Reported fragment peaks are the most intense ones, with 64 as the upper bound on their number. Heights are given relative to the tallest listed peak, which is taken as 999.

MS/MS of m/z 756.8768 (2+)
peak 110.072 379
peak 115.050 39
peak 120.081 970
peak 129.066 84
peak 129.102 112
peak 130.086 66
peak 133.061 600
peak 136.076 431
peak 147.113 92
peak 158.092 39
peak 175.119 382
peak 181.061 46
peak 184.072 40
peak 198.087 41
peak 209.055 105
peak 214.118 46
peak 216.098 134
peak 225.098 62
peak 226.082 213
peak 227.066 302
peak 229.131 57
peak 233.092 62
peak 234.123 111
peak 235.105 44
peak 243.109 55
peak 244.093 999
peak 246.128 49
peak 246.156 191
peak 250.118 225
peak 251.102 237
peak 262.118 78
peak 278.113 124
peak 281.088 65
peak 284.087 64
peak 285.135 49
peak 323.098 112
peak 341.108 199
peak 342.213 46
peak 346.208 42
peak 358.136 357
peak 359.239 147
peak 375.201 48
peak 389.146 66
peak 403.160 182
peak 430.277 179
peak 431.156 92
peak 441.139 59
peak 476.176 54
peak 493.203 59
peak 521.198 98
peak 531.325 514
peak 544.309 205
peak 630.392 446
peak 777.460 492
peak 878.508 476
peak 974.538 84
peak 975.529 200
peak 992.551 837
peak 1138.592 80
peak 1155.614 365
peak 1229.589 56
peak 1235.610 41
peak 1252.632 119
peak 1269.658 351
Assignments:
175.119 y1 +R
246.156 y2 +A
359.239 y3 +L
430.277 y4 +A
531.325 y5 +T
630.392 y6 +V
777.460 y7 +F
878.508 y8 +T
992.551 y9 +N
1155.614 y10 +Y
1269.658 y11 +N
244.093 b2 +DQ
358.136 b3 +N
521.198 b4 +Y
158.092 y1-17
229.131 y2-17
342.213 y3-17
974.538 y9-18
975.529 y9-17
1138.592 y10-17
1252.632 y11-17
226.082 b2-18
227.066 b2-17
341.108 b3-17
216.098 a2
493.203 a4
243.109 int(QN)
250.118 int(NY-28)
278.113 int(NY)
120.081 imm(F)
136.076 imm(Y)
What it could be: {"DQNYNTFVTALAR": "99%"}
Mods: none
Elemental formula: C66H101N19O22
Theoretical neutral mass: 1511.7369 Da
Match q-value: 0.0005
Order not shown by the fragments: D1-Q2

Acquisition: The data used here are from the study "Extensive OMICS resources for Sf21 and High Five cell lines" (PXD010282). Organisms in this study: Spodoptera frugiperda and Trichoplusia ni. The sample: strain: Sf21; material: cells; extract: tryptic peptides, high pH reversed-phase prefractionated; method: MaxQuant Andromeda peak list, HCD FTMS. The sample was digested using trypsin. The peak lists were processed by MaxQuant, which moves fragments of known charge to their 1+ m/z.